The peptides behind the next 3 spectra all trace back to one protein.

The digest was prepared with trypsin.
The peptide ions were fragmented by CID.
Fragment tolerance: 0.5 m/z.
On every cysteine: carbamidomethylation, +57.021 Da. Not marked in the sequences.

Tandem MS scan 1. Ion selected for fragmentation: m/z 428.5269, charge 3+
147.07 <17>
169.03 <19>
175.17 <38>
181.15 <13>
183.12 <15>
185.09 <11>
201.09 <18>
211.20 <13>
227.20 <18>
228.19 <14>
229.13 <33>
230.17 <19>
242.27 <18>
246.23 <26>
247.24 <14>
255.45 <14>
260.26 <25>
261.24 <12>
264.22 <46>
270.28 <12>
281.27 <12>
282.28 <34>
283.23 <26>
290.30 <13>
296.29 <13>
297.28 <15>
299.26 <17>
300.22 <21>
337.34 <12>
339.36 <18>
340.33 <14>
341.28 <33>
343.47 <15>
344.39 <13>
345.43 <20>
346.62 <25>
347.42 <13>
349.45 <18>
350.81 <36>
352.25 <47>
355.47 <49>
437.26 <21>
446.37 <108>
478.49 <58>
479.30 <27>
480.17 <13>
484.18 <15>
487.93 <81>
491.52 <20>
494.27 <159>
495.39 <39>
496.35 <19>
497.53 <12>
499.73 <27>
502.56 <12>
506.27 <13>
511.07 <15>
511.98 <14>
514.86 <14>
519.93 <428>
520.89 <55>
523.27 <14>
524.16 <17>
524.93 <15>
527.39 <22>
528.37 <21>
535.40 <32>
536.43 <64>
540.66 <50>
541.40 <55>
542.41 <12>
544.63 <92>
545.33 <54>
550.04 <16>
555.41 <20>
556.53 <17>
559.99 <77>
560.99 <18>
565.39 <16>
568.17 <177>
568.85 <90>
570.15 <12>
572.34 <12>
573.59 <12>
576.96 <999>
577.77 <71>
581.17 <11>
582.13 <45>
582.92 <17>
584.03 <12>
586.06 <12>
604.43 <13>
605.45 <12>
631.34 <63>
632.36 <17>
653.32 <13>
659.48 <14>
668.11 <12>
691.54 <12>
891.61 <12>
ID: MNM(+15.99)FLHGFDR
Chance of being right: 99%
Not ruled out: none in contention
Interpreted peaks: 576.96: y9++, 519.93: y8++, 568.17: y9-H2O++ or y9-NH3++, 494.27: y4, 446.37: y7++, 631.34: y5, 495.39: y4 isotope, 175.17: y1, 229.13: b2-NH3, 246.23: b2, 437.26: y3, 632.36: y5 isotope

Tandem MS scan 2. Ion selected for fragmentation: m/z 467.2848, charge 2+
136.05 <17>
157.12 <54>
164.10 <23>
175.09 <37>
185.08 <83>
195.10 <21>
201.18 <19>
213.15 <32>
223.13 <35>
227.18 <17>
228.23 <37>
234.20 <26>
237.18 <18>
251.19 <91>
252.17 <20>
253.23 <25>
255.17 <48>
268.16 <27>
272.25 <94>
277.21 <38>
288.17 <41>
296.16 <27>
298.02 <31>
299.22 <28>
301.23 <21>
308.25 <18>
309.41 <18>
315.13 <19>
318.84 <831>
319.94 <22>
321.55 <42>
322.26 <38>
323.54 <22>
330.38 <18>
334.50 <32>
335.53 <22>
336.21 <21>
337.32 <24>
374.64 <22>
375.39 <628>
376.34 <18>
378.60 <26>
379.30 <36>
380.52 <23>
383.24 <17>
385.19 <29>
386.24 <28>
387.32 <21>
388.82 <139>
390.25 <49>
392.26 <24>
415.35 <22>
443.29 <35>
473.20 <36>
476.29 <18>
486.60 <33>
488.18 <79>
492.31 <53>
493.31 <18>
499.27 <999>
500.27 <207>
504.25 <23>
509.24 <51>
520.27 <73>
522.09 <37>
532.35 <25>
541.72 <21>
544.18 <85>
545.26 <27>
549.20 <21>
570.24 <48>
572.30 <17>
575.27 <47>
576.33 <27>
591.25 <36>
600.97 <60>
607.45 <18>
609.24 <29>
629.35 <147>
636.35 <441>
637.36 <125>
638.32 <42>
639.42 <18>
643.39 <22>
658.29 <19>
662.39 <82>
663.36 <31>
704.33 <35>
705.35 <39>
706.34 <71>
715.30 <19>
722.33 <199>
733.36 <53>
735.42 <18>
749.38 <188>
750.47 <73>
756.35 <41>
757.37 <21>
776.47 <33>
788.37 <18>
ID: AILHGGIPR
Chance of being right: 99%
Not ruled out: none in contention
Interpreted peaks: 499.27: y5, 318.84: y6++, 375.39: y7++, 636.35: y6, 500.27: y5 isotope, 749.38: y7, 637.36: y6 isotope, 272.25: y2, 185.08: b2, 662.39: b7, 750.47: y7 isotope, 492.31: b5, 255.17: y2-NH3, 175.09: y1, 663.36: b7 isotope, 385.19: y3, 493.31: b5 isotope

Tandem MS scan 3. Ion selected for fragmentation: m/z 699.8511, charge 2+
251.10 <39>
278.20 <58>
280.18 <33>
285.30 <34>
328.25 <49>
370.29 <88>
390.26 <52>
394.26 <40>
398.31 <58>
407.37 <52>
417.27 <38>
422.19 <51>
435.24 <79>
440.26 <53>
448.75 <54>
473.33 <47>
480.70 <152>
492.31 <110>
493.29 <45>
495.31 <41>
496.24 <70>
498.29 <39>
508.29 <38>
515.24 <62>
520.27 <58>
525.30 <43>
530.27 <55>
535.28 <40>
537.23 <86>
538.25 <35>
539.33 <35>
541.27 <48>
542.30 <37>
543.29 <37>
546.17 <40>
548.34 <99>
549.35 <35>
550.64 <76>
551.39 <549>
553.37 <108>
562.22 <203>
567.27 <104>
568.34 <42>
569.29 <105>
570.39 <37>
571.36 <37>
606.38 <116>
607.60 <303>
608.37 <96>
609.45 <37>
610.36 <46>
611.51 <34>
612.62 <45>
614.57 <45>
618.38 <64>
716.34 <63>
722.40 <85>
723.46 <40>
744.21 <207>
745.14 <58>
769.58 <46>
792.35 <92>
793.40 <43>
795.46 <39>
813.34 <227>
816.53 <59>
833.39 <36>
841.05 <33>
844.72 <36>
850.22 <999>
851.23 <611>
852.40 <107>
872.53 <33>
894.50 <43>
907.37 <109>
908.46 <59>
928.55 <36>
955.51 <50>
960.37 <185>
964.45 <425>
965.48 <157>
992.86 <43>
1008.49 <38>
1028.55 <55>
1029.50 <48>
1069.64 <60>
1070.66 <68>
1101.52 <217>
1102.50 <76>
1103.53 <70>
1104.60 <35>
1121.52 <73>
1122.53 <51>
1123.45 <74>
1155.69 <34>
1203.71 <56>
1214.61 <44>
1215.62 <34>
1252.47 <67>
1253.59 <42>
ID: SPLHLEDDTIMK
Chance of being right: 99%
Not ruled out: none in contention
Interpreted peaks: 551.39: y9++, 964.45: y8, 607.60: y10++, 1101.52: y9, 965.48: y8 isotope, 492.31: y4, 907.37: b8, 548.34: b5, 792.35: b7, 722.40: y6, 435.24: b4, 1102.50: y9 isotope, 1121.52: b10, 908.46: b8 isotope, 278.20: y2, 520.27: a5, 530.27: b5-H2O, 1122.53: b10 isotope, 493.29: y4 isotope, 1214.61: y10, 793.40: b7 isotope, 723.46: y6 isotope, 1008.49: b9, 833.39: y7-H2O, 549.35: b5 isotope, 1215.62: y10 isotope, 280.18: b3-H2O

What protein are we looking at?
site-specific DNA-methyltransferase (adenine-specific) (hsdM, Q6MH61, Bdellovibrio bacteriovorus).

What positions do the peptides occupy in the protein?
MNMFLHGFDR (249-258), SPLHLEDDTIMK (269-280), AILHGGIPR (486-494).

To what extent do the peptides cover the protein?
The covered part amounts to 31 of 585 residues (5%).